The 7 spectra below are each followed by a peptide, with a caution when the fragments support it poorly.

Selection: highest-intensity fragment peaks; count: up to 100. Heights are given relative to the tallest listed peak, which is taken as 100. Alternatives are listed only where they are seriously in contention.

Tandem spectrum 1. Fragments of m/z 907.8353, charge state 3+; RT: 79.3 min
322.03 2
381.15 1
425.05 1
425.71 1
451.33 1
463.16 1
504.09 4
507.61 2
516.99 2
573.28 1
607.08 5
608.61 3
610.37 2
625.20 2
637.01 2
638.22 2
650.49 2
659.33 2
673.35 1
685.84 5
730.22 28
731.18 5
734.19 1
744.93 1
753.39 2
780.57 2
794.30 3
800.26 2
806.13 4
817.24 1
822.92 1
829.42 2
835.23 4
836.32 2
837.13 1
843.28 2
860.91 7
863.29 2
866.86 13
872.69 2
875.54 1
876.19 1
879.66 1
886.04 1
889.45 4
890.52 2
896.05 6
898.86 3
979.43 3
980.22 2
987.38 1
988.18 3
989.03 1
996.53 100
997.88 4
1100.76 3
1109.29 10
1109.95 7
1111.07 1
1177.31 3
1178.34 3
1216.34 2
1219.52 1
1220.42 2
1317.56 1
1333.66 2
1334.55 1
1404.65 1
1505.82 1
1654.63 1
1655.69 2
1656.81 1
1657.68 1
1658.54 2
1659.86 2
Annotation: 504.09 is y5; 730.22 is y7 +PE; 753.39 is y12^2+; 996.53 is b15^2+; 1109.29 is b17^2+ +PE; 685.84 is b12-18^2+; 1100.76 is b17-18^2+; 731.18 is y7 isotope
Call: [TMTpro]-SAPLSQSGLATANGK[TMTpro]PEPTSIS
Estimated confidence: 90%

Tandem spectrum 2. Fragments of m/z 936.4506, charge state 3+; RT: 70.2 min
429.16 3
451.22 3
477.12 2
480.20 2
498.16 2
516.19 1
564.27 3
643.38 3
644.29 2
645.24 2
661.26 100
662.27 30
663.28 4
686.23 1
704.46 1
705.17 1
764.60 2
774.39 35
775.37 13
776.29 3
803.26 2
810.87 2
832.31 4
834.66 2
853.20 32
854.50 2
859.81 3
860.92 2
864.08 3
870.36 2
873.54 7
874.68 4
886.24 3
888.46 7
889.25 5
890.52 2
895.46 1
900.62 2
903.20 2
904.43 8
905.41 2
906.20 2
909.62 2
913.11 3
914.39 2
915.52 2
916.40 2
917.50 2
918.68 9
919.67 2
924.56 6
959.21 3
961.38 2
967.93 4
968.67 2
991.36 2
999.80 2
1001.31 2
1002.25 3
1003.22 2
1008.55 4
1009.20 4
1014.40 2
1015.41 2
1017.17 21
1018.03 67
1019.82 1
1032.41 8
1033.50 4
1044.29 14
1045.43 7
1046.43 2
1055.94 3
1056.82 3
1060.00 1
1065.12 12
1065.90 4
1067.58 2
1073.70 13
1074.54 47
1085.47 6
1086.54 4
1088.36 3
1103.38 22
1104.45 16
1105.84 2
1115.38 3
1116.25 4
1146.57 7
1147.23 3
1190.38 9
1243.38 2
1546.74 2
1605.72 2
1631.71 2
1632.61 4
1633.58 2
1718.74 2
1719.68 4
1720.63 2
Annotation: 564.27 is y5; 661.26 is y6 +P; 774.39 is y7 +L; 873.54 is y8 +V; 853.20 is y16^2+; 888.46 is y17^2+ +A; 1146.57 is y23^2+; 1190.38 is y24^2+ +S; 429.16 is b4; 904.43 is b9; 1032.41 is b11 +GA; 1103.38 is b12 +A; 1632.61 is b17; 1719.68 is b18 +S; 967.93 is b20^2+ +SQ; 1017.17 is b21^2+ +V; 1073.70 is b22^2+ +L; 1085.47 is b12-18; 1008.55 is b21-18^2+; 1065.12 is b22-18^2+; 662.27 is y6 isotope; 775.37 is y7 isotope; 874.68 is y8 isotope; 905.41 is b9 isotope; 1033.50 is b11 isotope; 1086.54 is b12-18 isotope; 1104.45 is b12 isotope; 1633.58 is b17 isotope; 1720.63 is b18 isotope
Call: ITTLSPM[Oxidation]GSGAAPSEESSSQVLPSSSQR
Estimated confidence: 95%

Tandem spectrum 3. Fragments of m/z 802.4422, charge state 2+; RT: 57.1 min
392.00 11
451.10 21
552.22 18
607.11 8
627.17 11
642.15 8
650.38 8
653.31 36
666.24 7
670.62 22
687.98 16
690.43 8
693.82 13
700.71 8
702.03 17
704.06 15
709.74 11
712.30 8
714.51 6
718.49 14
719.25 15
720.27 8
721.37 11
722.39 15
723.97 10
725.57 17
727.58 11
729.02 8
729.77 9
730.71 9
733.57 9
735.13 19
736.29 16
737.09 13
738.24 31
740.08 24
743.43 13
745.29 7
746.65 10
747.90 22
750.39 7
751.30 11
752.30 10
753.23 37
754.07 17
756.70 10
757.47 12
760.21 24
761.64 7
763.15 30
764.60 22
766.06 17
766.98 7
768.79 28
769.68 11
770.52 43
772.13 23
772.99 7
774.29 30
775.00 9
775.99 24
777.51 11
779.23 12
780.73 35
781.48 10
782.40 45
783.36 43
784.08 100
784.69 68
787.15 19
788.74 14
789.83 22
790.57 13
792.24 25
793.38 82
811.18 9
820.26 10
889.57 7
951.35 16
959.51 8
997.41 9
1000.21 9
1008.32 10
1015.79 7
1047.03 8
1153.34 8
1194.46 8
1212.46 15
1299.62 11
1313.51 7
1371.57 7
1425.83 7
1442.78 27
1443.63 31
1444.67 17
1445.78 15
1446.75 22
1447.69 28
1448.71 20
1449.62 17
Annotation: 552.22 is y2 +TK[TMTpro]; 653.31 is y3 +T; 782.40 is y4 +E; 997.41 is y6 +NT; 1212.46 is y9 +GSA; 721.37 is b5; 951.35 is b7 +TE; 1153.34 is b9 +TT; 1194.46 is y9-18; 793.38 is parent-18^2+
Call: [TMTpro]-SGSANTETTK[TMTpro]
Estimated confidence: 75%
Other contenders: something else (confidence 25%)

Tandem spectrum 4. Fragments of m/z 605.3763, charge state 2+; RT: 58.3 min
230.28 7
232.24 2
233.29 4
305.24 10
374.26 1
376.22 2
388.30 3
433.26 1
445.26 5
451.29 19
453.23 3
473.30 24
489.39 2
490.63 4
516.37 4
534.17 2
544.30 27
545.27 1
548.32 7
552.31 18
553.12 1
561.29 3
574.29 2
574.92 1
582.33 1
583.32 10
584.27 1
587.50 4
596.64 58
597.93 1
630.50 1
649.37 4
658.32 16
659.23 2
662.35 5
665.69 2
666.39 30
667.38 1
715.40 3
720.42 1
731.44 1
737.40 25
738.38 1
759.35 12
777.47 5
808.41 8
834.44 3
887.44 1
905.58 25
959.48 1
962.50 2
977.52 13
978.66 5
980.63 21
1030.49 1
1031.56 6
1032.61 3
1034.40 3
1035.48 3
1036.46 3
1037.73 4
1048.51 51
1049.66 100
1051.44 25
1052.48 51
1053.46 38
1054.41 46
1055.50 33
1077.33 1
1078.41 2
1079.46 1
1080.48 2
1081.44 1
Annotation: 451.29 is y1 +K[TMTpro]; 548.32 is y2 +P; 649.37 is y3 +T; 777.47 is y5 +GA; 834.44 is y6 +G; 376.22 is b1 +[TMTpro]-A; 561.29 is b4 +GGA; 662.35 is b5 +T; 759.35 is b6 +P; 596.64 is parent-18^2+
Call: [TMTpro]-AGGATPK[TMTpro]
Estimated confidence: 75%
Other contenders: something else (confidence 25%)

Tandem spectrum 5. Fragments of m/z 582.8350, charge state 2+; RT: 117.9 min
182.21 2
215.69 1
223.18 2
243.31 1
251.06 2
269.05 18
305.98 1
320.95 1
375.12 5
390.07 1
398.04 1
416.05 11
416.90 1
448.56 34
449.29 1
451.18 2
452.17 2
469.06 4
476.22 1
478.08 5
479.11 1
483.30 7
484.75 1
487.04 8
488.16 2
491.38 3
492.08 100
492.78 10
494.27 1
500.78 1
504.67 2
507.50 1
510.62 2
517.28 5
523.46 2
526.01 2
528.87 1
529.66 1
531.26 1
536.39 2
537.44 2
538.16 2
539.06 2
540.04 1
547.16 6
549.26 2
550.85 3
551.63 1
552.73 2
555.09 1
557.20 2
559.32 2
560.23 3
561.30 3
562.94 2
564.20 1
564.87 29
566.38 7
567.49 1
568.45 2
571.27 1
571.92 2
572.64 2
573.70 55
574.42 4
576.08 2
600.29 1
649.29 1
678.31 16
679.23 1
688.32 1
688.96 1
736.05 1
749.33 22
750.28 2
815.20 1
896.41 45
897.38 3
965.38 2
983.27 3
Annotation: 269.05 is y2 +SY; 416.05 is y3 +F; 487.04 is y4 +A; 452.17 is b1 +[TMTpro]-F; 678.31 is b3 +LI; 749.33 is b4 +A; 896.41 is b5 +F; 469.06 is y4-18; 547.16 is b2-18; 573.70 is parent-18^2+; 416.90 is y3 isotope; 488.16 is y4 isotope; 679.23 is b3 isotope; 750.28 is b4 isotope; 897.38 is b5 isotope
Call: [TMTpro]-FLIAFSY
Estimated confidence: 99%

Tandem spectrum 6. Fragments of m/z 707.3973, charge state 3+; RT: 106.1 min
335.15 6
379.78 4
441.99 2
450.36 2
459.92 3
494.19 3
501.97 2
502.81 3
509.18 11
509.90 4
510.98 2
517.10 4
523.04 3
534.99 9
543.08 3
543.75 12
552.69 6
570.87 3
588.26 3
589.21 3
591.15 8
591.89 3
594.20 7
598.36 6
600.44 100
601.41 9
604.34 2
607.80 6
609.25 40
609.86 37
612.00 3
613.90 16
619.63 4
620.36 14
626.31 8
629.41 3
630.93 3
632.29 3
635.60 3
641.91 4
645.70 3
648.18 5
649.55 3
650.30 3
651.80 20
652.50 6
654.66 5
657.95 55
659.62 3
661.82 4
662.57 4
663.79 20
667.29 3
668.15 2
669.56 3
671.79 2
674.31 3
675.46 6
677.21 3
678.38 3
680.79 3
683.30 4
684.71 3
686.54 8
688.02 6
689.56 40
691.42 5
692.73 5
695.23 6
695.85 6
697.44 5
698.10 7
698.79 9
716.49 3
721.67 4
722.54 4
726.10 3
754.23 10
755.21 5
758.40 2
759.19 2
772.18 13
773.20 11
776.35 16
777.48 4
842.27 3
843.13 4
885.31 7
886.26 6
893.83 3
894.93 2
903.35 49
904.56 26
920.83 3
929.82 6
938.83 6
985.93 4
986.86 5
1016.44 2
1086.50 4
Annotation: 903.35 is y10; 1016.44 is y11 +L; 588.26 is b3 +[TMTpro]-LVA; 689.56 is b4 +T; 776.35 is b5 +S; 609.25 is b10^2+; 657.95 is b11^2+ +P; 686.54 is b12^2+ +G; 772.18 is b14^2+ +AT; 600.44 is b10-18^2+; 777.48 is b5 isotope
Call: [TMTpro]-LVATSPGSSLPGATSASSLL
Estimated confidence: 90%

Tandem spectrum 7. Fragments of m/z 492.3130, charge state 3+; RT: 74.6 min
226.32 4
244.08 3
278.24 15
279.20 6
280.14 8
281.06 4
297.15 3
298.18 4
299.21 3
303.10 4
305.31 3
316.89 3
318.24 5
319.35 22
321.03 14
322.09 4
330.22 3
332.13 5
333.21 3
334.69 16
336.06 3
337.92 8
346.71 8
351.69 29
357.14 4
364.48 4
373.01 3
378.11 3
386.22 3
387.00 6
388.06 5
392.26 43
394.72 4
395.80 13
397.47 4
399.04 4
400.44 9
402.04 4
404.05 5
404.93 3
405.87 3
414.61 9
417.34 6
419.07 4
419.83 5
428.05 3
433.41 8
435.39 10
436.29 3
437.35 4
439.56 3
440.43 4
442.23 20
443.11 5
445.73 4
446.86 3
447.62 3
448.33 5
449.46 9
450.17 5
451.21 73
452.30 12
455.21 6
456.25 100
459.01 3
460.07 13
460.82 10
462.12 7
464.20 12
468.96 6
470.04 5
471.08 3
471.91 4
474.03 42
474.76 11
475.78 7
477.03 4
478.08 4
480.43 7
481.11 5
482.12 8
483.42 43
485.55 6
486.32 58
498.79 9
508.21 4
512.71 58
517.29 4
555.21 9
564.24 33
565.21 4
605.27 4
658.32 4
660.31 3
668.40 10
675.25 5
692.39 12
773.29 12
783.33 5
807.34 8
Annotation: 451.21 is y1 +K[TMTpro]; 564.24 is y2 +L; 692.39 is y3 +Q; 807.34 is y4 +D; 460.82 is y5^2+ +L; 442.23 is b1 +[TMTpro]-H; 555.21 is b2 +L; 278.24 is b2^2+; 668.40 is b3 +L; 334.69 is b3^2+; 783.33 is b4 +D; 392.26 is b4^2+; 456.25 is b5^2+ +Q; 512.71 is b6^2+ +L; 486.32 is parent-18^3+; 443.11 is b1 isotope; 452.30 is y1 isotope; 565.21 is y2 isotope
Call: [TMTpro]-HLLDQLK[TMTpro]
Estimated confidence: 98%

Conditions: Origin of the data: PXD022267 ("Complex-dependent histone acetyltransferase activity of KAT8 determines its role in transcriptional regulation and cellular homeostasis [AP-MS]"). The sample was prepared from Homo sapiens. Recorded for this sample: strain: THP-1; material: cells, anti-FLAG immunoprecipitate; treatment: anti-FLAG pull-down; mixed bait: parental, FLAG-KANSL2, FLAG-KANSL3, FLAG-KAT8. The proteins had been digested by trypsin. Run on Orbitrap Fusion Lumos, fragmented with CID. Fragment tolerance: 0.5 m/z.